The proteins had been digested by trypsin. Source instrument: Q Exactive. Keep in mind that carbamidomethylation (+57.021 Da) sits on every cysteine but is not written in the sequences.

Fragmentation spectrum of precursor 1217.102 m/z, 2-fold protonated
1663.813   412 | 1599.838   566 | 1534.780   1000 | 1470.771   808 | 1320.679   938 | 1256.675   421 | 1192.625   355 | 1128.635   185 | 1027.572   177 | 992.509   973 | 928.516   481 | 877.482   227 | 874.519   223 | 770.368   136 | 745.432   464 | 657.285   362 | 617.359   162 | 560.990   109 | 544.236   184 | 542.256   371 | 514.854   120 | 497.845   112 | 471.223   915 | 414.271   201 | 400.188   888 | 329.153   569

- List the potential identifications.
  [Acetyl]-ATGGAAADLEDVQTVDLM[Oxidation]SELLR - 99%

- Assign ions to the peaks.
  400.19,b5
471.22,b6
542.26,b7
617.36,y5
657.29,b8
770.37,b9
877.48,y7
928.52,y8-CH4SO
992.51,y8
1027.57,y9-CH4SO
1192.63,y10
1320.68,y11
1470.77,y13-CH4SO
1534.78,y13
1663.81,y14